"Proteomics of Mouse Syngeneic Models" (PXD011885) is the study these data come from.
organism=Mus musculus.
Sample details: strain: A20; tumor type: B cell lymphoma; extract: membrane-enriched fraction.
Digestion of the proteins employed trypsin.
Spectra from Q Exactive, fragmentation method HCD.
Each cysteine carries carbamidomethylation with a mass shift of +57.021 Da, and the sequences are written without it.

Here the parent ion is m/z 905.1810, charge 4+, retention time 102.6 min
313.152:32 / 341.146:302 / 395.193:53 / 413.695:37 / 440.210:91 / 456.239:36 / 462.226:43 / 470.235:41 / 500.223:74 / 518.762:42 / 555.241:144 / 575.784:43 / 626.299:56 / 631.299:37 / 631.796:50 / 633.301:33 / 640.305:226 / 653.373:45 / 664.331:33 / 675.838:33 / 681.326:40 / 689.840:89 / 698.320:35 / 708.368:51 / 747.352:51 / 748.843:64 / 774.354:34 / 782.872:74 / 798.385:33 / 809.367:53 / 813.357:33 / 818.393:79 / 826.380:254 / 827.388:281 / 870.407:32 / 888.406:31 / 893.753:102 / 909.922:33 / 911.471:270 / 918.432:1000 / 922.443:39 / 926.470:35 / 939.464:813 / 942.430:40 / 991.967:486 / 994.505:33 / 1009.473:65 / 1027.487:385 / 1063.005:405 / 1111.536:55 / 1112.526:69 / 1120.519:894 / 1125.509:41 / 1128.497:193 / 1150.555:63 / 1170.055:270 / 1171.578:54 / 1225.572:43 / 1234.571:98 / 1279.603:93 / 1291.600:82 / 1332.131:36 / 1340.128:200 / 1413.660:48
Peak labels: 462.23: y4, 664.33: y6 +TT, 827.39: y7 +Y, 1128.50: y9 +WD, 748.84: y12++ +RPD, 813.36: y13++ +E, 918.43: y15++ +PL, 991.97: y16++ +F, 1027.49: y17++ +A, 1063.01: y18++ +A, 1120.52: y19++ +N[Deamidated], 1170.06: y20++ +V, 1234.57: y21++ +E, 1291.60: y22++ +N, 1340.13: y23++ +P, 893.75: y23+++, 500.22: b5, 698.32: b7 +PT, 826.38: b8 +Q, 413.70: b8++, 939.46: b9 +L, 470.24: b9++, 518.76: b10++ +P, 1150.56: b11 +N, 575.78: b11++, 1279.60: b12 +E, 640.31: b12++, 689.84: b13++ +V, 747.35: b14++ +N[Deamidated], 782.87: b15++ +A, 818.39: b16++ +A, 909.92: y15-NH3++, 1225.57: y21-H2O++, 922.44: b9-NH3, 631.30: b12-H2O++, 631.80: b12-NH3++, 681.33: b13-NH3++, 774.35: b15-NH3++, 798.39: a8, 911.47: a9, 341.15: int(PNE), 555.24: int(PNEVN[Deamidated]), 708.37: int(PLERPD)
ID: GNDGRPTQLPNEVN[Deamidated]AAFPLERPDWDYTTTEGR - high, 99%
Modified residues: deamidation on N14 | Molecular formula: C156H233N45O55 | Calculated mass: 3616.6819 Da | Precursor error: +3.6 ppm | Intensity explained: 89% | Bonds covered: 18 of 31 | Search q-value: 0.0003